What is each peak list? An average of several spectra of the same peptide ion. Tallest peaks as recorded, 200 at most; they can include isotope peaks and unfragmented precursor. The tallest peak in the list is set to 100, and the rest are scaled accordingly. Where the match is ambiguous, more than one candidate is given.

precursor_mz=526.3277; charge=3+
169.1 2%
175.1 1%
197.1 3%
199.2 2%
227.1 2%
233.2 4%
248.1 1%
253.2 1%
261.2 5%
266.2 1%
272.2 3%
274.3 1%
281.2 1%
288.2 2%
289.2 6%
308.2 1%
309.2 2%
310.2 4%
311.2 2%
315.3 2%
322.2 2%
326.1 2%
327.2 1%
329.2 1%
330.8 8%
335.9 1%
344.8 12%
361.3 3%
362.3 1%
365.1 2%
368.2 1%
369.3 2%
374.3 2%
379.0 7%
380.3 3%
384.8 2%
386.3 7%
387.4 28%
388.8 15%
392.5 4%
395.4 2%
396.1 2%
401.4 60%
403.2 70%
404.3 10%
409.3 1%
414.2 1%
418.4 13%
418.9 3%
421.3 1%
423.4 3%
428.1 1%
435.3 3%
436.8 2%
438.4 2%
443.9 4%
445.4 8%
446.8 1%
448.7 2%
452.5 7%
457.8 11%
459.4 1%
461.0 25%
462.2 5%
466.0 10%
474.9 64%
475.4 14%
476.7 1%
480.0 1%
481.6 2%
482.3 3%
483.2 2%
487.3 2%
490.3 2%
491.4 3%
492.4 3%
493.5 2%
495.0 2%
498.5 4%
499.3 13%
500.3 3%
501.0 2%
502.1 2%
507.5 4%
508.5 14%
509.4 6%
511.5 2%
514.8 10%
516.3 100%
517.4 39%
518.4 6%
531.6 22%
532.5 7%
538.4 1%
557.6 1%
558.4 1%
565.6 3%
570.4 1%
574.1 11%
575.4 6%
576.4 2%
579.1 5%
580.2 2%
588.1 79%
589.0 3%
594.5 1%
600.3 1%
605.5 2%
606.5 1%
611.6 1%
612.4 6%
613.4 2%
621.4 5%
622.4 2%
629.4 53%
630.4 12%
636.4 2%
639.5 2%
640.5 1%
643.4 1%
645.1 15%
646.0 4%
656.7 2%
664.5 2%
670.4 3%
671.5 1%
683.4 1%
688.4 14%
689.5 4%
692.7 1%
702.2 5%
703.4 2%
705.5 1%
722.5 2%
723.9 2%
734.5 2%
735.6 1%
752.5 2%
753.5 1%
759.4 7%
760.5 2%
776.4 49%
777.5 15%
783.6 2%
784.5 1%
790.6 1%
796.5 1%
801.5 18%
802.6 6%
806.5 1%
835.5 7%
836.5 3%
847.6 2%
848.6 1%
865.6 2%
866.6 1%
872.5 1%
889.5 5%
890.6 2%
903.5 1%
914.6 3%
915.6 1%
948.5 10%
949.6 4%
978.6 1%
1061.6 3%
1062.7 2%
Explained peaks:
- 289.2: y(2) +NR
- 403.2: y(3) +N
- 516.3: y(4) +L
- 629.4: y(5) +L
- 776.4: y(6) +F
- 388.8: y(6)^2+
- 889.5: y(7) +I
- 445.4: y(7)^2+
- 575.4: b(5)
- 688.4: b(6) +L
- 344.8: b(6)^2+
- 801.5: b(7) +I
- 401.4: b(7)^2+
- 948.5: b(8) +F
- 474.9: b(8)^2+
- 1061.6: b(9) +L
- 531.6: b(9)^2+
- 588.1: b(10)^2+ +L
- 645.1: b(11)^2+ +N
- 499.3: y(4)-NH3
- 670.4: b(6)-H2O
- 466.0: b(8)-H2O^2+
- 404.3: y(3) 13C
- 500.3: y(4)-NH3 13C
- 517.4: y(4) 13C
- 576.4: b(5) 13C
- 630.4: y(5) 13C
- 671.5: b(6)-H2O 13C
- 689.5: b(6) 13C
- 777.5: y(6) 13C
- 802.6: b(7) 13C
- 890.6: y(7) 13C
- 949.6: b(8) 13C
- 1062.7: b(9) 13C
Sequence: HKLPVLIFLLNNR
Confidence: 99%
Modifications: none; Calculated mass: 1575.9613 Da; Matched intensity: 64%; Bonds covered: 7 of 12; Order taken from the database: H1-V5, N12-R13

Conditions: Sample: Schizosaccharomyces pombe. Peptides were fragmented with CID. Fragment tolerance: 0.5 m/z.